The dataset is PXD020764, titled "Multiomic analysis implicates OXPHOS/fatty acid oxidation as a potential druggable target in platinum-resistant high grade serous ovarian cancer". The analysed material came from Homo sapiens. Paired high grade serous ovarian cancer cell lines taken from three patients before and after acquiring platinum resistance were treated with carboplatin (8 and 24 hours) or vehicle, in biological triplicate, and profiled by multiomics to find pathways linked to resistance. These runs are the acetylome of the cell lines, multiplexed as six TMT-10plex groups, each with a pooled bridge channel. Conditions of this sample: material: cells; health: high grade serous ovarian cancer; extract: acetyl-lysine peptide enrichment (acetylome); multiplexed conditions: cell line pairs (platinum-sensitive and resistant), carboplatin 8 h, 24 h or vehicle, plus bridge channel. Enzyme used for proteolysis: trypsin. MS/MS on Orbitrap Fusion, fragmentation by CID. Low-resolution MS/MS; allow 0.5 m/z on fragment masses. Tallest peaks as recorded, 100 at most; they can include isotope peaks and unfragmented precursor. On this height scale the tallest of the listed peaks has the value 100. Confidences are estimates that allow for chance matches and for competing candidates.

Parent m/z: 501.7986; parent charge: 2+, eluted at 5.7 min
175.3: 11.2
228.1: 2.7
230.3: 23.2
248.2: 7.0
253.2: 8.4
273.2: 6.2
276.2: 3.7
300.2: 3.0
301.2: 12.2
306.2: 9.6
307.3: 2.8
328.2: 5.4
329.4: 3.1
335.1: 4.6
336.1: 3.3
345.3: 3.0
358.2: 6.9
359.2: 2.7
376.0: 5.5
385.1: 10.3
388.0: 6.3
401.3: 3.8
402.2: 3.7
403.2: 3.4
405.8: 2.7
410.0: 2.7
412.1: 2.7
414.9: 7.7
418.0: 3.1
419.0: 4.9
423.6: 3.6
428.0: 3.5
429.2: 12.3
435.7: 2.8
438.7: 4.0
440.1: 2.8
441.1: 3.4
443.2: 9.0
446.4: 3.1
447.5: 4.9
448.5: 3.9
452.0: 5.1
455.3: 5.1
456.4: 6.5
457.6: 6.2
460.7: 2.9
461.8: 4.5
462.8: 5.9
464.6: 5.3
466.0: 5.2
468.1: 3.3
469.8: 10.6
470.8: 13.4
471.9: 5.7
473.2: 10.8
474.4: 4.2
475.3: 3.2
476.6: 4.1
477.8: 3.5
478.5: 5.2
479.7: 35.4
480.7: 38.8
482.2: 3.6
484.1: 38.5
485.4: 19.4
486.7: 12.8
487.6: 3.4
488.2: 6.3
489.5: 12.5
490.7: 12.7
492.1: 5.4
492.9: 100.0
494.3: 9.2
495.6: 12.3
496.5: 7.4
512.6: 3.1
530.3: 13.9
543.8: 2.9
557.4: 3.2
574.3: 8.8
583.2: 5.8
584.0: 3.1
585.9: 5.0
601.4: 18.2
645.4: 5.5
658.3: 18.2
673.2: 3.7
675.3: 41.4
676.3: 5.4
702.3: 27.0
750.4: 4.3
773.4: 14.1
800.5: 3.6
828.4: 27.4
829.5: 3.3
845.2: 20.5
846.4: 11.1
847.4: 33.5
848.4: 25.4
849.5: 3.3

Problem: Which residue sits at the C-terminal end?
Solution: The residue is arginine (R).

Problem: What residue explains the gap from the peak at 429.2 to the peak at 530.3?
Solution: The gap is 101.1, which matches threonine (T), residue mass 101.0.

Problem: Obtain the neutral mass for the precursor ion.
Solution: (m/z − 1.00728) × 2 = 1001.583 Da.

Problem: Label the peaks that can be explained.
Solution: 402.2 is y3 +GK[+42.0106]R; 473.2 is y4 +A; 574.3 is y5 +T; 645.4 is y6 +A; 702.3 is y7 +G; 301.2 is b1 +[+229.1629]-A; 358.2 is b2 +G; 429.2 is b3 +A; 530.3 is b4 +T; 601.4 is b5 +A; 658.3 is b6 +G; 828.4 is b7 +K[+42.0106]; 328.2 is y2-NH3; 385.1 is y3-NH3; 273.2 is a1; 401.3 is a3; 492.9 is p-H2O 2+; 474.4 is y4 M+1; 829.5 is b7 M+1

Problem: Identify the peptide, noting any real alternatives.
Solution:
* [+229.1629]-AGATAGK[+42.0106]R (prob. 99%)

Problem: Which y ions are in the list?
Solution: y3, y4, y5, y6 and y7.